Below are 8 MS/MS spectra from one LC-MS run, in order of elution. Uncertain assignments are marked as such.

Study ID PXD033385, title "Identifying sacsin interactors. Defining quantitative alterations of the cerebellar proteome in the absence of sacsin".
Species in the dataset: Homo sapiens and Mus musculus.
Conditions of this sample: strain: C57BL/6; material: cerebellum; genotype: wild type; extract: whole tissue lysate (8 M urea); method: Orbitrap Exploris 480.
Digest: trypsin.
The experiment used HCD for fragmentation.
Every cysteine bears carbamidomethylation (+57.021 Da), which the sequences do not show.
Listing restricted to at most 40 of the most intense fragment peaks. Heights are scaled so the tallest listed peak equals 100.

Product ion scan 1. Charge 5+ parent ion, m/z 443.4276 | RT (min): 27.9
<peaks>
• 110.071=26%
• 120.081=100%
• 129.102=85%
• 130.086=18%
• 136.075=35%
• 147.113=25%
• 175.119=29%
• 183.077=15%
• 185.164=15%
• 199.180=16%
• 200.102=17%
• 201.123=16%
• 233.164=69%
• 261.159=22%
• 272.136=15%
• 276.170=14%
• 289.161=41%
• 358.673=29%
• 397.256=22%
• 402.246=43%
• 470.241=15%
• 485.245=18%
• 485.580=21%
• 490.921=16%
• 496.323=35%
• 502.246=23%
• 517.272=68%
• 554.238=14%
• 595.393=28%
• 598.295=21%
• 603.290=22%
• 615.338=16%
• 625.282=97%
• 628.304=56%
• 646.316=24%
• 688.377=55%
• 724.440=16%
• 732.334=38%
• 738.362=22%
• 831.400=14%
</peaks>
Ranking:
- KFPGIKHEYQANGPEDLNR | 90%
Monoisotopic mass: 2212.1025 Da
Identified fragments: 175.119: y(1), 289.161: y(2), 402.246: y(3), 517.272: y(4), 646.316: y(5), 276.170: b(2), 490.921: b(13)^3, 272.136: y(2)-NH3, 628.304: y(5)-H2O, 110.071: immonium H, 120.081: immonium F, 136.075: immonium Y

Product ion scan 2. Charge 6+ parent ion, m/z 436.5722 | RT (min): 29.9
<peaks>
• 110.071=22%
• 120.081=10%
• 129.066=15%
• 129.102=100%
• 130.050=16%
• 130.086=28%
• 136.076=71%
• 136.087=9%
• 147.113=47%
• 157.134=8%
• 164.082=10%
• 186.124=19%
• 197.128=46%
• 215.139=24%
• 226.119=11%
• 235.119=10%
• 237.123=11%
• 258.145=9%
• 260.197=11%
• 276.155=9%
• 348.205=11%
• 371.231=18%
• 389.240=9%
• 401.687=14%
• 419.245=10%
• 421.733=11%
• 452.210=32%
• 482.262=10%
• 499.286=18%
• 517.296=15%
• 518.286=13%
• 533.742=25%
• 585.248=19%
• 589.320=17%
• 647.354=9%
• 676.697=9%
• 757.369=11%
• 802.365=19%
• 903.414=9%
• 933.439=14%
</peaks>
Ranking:
- GKLEEQKPERVKPFMTGAAEQIK | 60%
- none of these | 40%
Identified fragments: 147.113: y(1), 260.197: y(2), 517.296: y(4), 186.124: b(2), 129.102: y(1)-H2O, 130.086: y(1)-NH3, 371.231: y(3)-NH3, 499.286: y(4)-H2O, 589.320: b(10)-H2O^2, 120.081: immonium F

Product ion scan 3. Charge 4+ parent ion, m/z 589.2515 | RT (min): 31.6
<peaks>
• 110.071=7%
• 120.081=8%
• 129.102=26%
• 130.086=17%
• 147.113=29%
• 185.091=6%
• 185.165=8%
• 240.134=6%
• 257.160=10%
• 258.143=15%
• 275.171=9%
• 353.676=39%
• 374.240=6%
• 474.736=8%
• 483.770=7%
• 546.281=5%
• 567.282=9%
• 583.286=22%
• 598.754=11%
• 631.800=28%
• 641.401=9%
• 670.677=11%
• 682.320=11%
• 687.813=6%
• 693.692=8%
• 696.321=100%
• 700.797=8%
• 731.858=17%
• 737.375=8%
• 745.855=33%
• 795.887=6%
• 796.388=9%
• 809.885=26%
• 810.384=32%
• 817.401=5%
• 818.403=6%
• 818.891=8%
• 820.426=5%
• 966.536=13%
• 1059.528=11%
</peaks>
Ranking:
- NQRNESSHGGEFGCTM[Oxidation]EELR | 60%
- none of these | 40%
Identified fragments: 546.281: y(4), 598.754: b(11)^2, 700.797: b(13)^2, 110.071: immonium H, 120.081: immonium F

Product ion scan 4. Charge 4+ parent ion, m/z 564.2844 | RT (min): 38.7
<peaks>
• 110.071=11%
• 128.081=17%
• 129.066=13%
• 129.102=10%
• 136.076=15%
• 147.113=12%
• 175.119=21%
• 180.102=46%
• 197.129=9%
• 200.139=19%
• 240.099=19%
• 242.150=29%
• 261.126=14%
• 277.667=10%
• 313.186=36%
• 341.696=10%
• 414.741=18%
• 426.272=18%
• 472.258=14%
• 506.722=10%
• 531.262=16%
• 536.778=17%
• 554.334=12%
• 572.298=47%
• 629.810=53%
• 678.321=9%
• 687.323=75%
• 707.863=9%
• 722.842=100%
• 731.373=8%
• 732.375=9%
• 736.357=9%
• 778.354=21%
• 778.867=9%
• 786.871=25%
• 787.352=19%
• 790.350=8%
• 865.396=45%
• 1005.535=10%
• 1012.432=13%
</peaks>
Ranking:
- IQALQQQADDAEDRAQGLQR | 99%
Monoisotopic mass: 2253.1098 Da
Identified fragments: 175.119: y(1), 414.741: y(7)^2, 472.258: y(8)^2, 536.778: y(9)^2, 572.298: y(10)^2, 629.810: y(11)^2, 687.323: y(12)^2, 722.842: y(13)^2, 786.871: y(14)^2, 242.150: b(2), 313.186: b(3), 426.272: b(4), 554.334: b(5), 678.321: y(12)-H2O^2, 778.354: y(14)-NH3^2

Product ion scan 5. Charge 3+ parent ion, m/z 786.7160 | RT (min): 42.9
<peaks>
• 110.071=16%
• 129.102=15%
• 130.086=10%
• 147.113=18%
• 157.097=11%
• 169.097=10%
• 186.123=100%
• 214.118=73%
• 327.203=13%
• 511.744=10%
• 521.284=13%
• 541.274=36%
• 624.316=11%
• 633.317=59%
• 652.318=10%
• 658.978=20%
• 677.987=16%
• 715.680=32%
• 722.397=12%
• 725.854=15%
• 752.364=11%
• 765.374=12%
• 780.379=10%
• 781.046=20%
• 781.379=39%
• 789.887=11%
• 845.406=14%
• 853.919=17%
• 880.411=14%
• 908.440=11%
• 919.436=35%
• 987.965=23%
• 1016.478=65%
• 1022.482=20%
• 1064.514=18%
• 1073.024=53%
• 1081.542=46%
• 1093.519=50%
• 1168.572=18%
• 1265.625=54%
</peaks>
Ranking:
- NVLGHMQQGGAPSPFDRNFGTK | 99%
Monoisotopic mass: 2357.1335 Da
Identified fragments: 147.113: y(1), 722.397: y(6), 1081.542: y(9), 541.274: y(9)^2, 1168.572: y(10), 1265.625: y(11), 633.317: y(11)^2, 725.854: y(14)^2, 789.887: y(15)^2, 853.919: y(16)^2, 919.436: y(17)^2, 987.965: y(18)^2, 1016.478: y(19)^2, 677.987: y(19)^3, 1073.024: y(20)^2, 715.680: y(20)^3, 214.118: b(2), 327.203: b(3), 521.284: b(5), 652.318: b(6), 780.379: b(7), 908.440: b(8), 1022.482: b(10), 511.744: b(10)^2, 1093.519: b(11), 129.102: y(1)-H2O, 130.086: y(1)-NH3, 1064.514: y(9)-NH3, 624.316: y(11)-H2O^2, 781.379: y(15)-NH3^2, 845.406: y(16)-NH3^2, 752.364: b(15)-H2O^2, 186.123: a(2), 781.046: prec-NH3^3, 169.097: internal-AP, 110.071: immonium H

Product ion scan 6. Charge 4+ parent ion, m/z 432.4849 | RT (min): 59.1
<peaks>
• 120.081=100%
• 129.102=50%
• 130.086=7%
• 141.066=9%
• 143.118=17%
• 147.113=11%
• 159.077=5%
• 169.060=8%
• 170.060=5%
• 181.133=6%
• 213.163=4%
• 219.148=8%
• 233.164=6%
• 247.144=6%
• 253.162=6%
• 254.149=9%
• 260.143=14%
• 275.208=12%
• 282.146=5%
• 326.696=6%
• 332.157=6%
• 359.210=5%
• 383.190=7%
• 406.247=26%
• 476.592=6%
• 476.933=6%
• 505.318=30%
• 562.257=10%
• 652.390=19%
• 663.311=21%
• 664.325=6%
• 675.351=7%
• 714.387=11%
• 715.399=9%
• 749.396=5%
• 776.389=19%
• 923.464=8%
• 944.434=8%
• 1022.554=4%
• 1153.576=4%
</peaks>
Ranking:
- EGLTERFELFVMKK | 90%
Monoisotopic mass: 1725.9124 Da
Identified fragments: 147.113: y(1), 275.208: y(2), 406.247: y(3), 505.318: y(4), 253.162: y(4)^2, 652.390: y(5), 326.696: y(5)^2, 714.387: y(11)^2, 476.592: y(11)^3, 129.102: y(1)-H2O, 130.086: y(1)-NH3, 169.060: b(2)-H2O, 282.146: b(3)-H2O, 383.190: b(4)-H2O, 944.434: b(8)-H2O, 159.077: a(2), 219.148: internal-FV-CO, 247.144: internal-FV, 260.143: internal-MK, 359.210: internal-VMK, 120.081: immonium F

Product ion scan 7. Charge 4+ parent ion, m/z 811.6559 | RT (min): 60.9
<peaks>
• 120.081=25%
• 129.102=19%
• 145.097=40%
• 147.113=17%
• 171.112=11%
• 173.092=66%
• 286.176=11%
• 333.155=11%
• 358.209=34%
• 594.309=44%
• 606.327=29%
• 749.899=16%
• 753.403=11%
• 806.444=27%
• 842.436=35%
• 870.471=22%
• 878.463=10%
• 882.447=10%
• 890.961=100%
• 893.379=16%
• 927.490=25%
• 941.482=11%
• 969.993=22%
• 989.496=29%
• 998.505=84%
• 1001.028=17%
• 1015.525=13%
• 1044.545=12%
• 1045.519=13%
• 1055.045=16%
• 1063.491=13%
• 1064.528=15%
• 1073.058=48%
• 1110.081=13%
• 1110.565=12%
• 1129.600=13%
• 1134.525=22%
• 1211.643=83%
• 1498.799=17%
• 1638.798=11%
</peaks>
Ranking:
- FGQAATMEGIGAIGGTPPAFNRPAPGAEFAPNK selected as M+1 | 90%
Monoisotopic mass: 3241.5979 Da
Identified fragments: 147.113: y(1), 358.209: y(3), 842.436: y(16)^2, 890.961: y(17)^2, 594.309: y(17)^3, 941.482: y(18)^2, 969.993: y(19)^2, 998.505: y(20)^2, 1055.045: y(21)^2, 333.155: b(3), 893.379: b(9), 1063.491: b(11), 1134.525: b(12), 129.102: y(1)-H2O, 882.447: y(17)-NH3^2, 989.496: y(20)-H2O^2, 1110.081: y(23)-H2O^2, 1110.565: y(23)-NH3^2, 1638.798: b(18)-H2O, 1064.528: b(22)-NH3^2, 171.112: internal-GI, 120.081: immonium F
Likely co-fragmented peptide: TAIGSFNGALSTVPVHEMGTTVIK, 3+, precursor 810.76. Ions: 173.092: b(2), 286.176: b(3), 878.463: y(8), 1015.525: y(9), 1211.643: y(11), 1498.799: y(14)

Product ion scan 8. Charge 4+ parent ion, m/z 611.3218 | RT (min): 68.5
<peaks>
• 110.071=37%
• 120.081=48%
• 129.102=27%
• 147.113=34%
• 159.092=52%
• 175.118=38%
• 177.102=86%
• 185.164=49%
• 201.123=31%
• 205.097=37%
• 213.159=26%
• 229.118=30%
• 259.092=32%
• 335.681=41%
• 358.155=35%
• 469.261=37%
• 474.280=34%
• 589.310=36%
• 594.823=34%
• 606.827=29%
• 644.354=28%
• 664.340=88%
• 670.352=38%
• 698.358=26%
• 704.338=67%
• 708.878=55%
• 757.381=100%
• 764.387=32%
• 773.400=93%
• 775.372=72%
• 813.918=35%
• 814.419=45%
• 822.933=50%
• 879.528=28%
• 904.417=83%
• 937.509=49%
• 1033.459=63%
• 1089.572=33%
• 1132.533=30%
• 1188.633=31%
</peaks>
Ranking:
- LQQTQAQVEEVVDIMRVNVDK | 90%
Monoisotopic mass: 2441.2584 Da
Identified fragments: 147.113: y(1), 1089.572: y(9), 1188.633: y(10), 594.823: y(10)^2, 644.354: y(11)^2, 708.878: y(12)^2, 773.400: y(13)^2, 822.933: y(14)^2, 670.352: b(6), 129.102: y(1)-H2O, 814.419: y(14)-NH3^2